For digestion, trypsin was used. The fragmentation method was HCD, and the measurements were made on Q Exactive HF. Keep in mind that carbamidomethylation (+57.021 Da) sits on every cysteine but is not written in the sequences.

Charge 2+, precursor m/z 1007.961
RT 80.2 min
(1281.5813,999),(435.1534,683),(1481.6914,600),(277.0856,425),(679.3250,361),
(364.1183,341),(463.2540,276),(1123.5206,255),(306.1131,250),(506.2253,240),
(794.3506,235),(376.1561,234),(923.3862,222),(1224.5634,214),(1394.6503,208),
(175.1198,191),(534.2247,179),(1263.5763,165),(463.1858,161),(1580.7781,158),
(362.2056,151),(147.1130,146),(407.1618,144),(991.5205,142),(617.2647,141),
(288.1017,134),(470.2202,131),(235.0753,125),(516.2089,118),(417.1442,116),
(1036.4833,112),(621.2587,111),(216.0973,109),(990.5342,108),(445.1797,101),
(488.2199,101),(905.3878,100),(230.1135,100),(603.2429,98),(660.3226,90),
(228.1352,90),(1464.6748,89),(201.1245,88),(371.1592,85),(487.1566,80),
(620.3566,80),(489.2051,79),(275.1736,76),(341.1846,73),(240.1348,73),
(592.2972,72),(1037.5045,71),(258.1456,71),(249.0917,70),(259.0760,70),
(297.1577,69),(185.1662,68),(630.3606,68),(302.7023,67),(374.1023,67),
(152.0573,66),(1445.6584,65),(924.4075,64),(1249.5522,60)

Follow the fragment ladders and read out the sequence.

Converting the precursor at m/z 1007.961 (2+) to neutral mass gives 2013.907 Da.

Series: y; read from: C-terminus; start: water plus a proton (19.018):
y1 147.1130: +128.0952 = K
y2 275.1736: +128.0606 = Q
y3 362.2056: +87.0320 = S
y4 463.2540: +101.0484 = T
y5 592.2972: +129.0432 = E
y6 679.3250: +87.0278 = S
y7 794.3506: +115.0256 = D
y8 923.3862: +129.0356 = E
y9 1036.4833: +113.0971 = L/I
y10 1123.5206: +87.0373 = S
y11 1224.5634: +101.0428 = T
y12 1281.5813: +57.0179 = G
y13 1394.6503: +113.0690 = L/I
y14 1481.6914: +87.0411 = S
y15 1580.7781: +99.0867 = V
From the last y ion up to MH+: 434.14 = residues left unassigned

b ladder, read from the N-terminal end, beginning with a proton (1.007):
b? 306.1131: +305.1058 = residues left unassigned
b? 435.1534: +129.0403 = E
b? 534.2247: +99.0713 = V
b? 621.2587: +87.0340 = S

Reading, N- to C-terminus: [305.1058 Da]EVSLGTSLEDSETSQK (unresolved stretches are given as masses). Any L could be I.

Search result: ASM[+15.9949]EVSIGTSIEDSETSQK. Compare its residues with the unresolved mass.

- ASM[+15.9949]: calculated 305.105, observed 305.1058
The whole peptide comes to 2013.905 Da, against 2013.907 measured.

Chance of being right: 0.99
What each peak is:
147.11,y1
275.17,y2
362.21,y3
463.25,y4
592.30,y5
679.33,y6
794.35,y7
923.39,y8
1036.48,y9
1123.52,y10
1224.56,y11
1281.58,y12
1394.65,y13
1481.69,y14
1580.78,y15
306.11,b3
435.15,b4
534.22,b5
621.26,b6
258.15,y2-NH3
905.39,y8-H2O
1263.58,y12-H2O
1464.67,y14-NH3
288.10,b3-H2O
371.16,b4-CH4SO
417.14,b4-H2O
516.21,b5-H2O
603.24,b6-H2O
407.16,a4
201.12,int SI
216.10,int SQ
235.08,int SM[+15.9949]
249.09,int M[+15.9949]E-CO
259.08,int M[+15.9949]E-H2O
277.09,int M[+15.9949]E
364.12,int SM[+15.9949]E
376.16,int M[+15.9949]EV
463.19,int SM[+15.9949]EV